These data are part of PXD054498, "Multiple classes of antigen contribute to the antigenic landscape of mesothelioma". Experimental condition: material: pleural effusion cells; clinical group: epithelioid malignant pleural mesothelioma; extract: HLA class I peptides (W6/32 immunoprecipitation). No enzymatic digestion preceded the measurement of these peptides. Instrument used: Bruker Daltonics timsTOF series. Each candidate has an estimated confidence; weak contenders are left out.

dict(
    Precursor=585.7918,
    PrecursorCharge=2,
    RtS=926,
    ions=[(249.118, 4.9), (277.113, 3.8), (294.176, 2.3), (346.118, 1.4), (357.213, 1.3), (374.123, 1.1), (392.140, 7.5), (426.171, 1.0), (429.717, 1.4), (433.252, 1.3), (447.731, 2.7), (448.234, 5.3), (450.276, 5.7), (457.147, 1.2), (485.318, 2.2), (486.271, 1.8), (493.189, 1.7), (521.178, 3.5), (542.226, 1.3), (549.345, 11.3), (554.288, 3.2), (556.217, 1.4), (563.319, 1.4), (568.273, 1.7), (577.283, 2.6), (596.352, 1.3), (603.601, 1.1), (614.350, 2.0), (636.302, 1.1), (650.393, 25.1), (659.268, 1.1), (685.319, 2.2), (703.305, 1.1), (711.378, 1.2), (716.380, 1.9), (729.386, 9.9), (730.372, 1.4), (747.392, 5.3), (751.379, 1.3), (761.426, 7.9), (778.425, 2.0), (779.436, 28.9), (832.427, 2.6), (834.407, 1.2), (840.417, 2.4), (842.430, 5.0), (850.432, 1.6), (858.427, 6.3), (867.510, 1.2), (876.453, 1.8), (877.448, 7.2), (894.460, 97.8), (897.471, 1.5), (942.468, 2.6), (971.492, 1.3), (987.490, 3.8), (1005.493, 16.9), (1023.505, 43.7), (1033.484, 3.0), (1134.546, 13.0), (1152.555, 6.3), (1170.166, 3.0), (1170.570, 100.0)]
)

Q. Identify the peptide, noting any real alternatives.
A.
  FEDETVRKF	99%

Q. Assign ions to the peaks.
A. a2 (249.118) | b2 (277.113) | y2 (294.176) | int. DET (346.118) | b3-H2O (374.123) | b3 (392.140) | y3-NH3 (433.252) | y7^2+ (447.731) | y3 (450.276) | int. TVRK (485.318) | a4 (493.189) | b4 (521.178) | y4 (549.345) | prec-NH3^2+ (577.283) | y5 (650.393) | y6-H2O (761.426) | y6 (779.436) | y7-H2O (876.453) | y7-NH3 (877.448) | y7 (894.460) | b8-H2O (987.490) | b8 (1005.493) | y8 (1023.505) | prec (1170.570)

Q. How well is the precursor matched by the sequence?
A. The calculated m/z is 585.7931, so the error is -2.3 ppm.

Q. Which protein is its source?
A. 2'-5'-oligoadenylate synthase 2 (OAS2, P29728), residues 615 to 623.